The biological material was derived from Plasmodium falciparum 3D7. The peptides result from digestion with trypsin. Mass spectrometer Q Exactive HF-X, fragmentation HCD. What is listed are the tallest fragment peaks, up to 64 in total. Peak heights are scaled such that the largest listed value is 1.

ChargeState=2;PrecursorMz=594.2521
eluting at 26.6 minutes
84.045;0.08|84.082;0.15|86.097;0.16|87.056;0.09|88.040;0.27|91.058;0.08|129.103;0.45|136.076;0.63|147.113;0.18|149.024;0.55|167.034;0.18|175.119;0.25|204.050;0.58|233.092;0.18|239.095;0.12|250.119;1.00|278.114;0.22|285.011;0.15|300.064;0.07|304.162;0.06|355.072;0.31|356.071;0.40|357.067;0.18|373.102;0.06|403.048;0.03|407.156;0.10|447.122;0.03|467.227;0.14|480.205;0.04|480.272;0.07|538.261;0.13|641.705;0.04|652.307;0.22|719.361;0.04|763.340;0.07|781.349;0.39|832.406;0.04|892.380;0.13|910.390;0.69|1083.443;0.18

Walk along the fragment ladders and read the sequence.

Given a precursor m/z of 594.2521 and a charge of 2+, the neutral mass equals 1186.490 Da.

y ladder (C-terminus first), start = water + proton (19.018):
y1 175.119: +156.101 = R
y2 304.162: +129.043 = E
y3 467.227: +163.065 = Y
y4 538.261: +71.034 = A
y5 652.307: +114.046 = N
y6 781.349: +129.042 = E
y7 910.390: +129.041 = E
Between the last y ion and the whole peptide (MH+): 277.11 = a mass that would fit N + Y

b series from the N-terminal end, starting value H+ (1.007):
b2 278.114: +277.107 = a mass that would fit N + Y
b3 407.156: +129.042 = E

Putting the steps together: [gap 277.107]EENAYER. This is not a full sequence.

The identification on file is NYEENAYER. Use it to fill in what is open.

277.107 = NY (calculated 277.106)
The peptide's calculated mass is 1186.489 Da.

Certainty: 99%
Peak labels: y1 = 175.12 | y2 = 304.16 | y3 = 467.23 | y4 = 538.26 | y5 = 652.31 | y6 = 781.35 | y7 = 910.39 | b2 = 278.11 | b3 = 407.16 | y6-18 = 763.34 | y7-18 = 892.38 | a1 = 87.06 | a2 = 250.12 | E-18 immonium = 84.05 | Y immonium = 136.08